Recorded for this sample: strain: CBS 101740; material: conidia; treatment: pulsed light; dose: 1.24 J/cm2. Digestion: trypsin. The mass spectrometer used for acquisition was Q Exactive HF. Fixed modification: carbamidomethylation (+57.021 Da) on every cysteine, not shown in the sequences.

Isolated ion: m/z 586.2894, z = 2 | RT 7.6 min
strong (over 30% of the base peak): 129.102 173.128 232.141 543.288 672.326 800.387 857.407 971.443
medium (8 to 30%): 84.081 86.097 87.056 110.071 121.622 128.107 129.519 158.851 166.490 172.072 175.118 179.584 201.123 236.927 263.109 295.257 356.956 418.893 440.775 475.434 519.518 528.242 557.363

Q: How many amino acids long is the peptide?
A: A total of 12 residues.

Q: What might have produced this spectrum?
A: VTNGGAEPVDGR
P(correct): 99%

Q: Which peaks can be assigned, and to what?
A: 543.288 y5+, 232.141 y2+, 971.443 y10+, 857.407 y9+, 800.387 y8+, 672.326 y6+, 173.128 a2+, 201.123 b2+, 175.118 y1+, 172.072 internal-NG, 87.056 immonium N, 528.242 y11-NH3++